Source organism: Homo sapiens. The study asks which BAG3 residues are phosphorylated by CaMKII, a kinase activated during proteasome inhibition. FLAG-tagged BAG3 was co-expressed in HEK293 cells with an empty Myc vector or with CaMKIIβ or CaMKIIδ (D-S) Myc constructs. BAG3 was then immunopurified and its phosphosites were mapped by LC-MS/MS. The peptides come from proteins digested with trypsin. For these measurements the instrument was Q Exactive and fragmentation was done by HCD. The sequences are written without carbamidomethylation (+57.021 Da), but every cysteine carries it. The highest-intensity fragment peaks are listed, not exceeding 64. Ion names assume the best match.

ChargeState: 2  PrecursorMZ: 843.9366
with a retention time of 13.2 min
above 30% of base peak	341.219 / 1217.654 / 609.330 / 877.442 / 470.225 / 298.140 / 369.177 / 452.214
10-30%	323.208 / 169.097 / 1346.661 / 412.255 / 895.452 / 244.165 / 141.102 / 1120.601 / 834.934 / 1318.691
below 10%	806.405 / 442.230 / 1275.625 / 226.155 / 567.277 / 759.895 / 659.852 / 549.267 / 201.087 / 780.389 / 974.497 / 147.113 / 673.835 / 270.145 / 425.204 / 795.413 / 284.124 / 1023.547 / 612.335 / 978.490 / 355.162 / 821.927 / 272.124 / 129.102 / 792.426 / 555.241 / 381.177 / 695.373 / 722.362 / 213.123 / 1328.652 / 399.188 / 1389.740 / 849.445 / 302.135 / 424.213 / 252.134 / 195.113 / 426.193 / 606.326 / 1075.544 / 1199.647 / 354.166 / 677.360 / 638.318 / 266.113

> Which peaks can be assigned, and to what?
mz,ion
129.102,y1-H2O
141.102,a2
147.113,y1
169.097,b2
195.113,internal-PP
201.087,internal-AE
226.155,y2-H2O
244.165,y2
266.113,internal-PGE-H2O
270.145,a3
272.124,internal-AEA
284.124,internal-PGE
298.140,b3
302.135,internal-EAT
323.208,y3-H2O
341.219,y3
355.162,internal-PGEA
369.177,b4
399.188,internal-EATP
412.255,y4
442.230,a5
452.214,b5-H2O
470.225,b5
549.267,b6-H2O
555.241,internal-PGEAEA
567.277,b6
606.326,internal-PPKPGE
609.330,y12 2+
612.335,y6
638.318,b13 2+
659.852,y13 2+
673.835,b14 2+
695.373,y14 2+
722.362,b15 2+
759.895,y15 2+
780.389,y8-H2O
792.426,b8
795.413,y16 2+
834.934,precursor-H2O 2+
877.442,y9-H2O
895.452,y9
1023.547,y10
1075.544,b11
1120.601,y11
1199.647,y12-H2O
1217.654,y12
1275.625,b13
1318.691,y13
1328.652,b14-H2O
1346.661,b14
1389.740,y14

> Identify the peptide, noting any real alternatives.
PAEATPPKPGEAEAPPK
Posterior probability: 0.99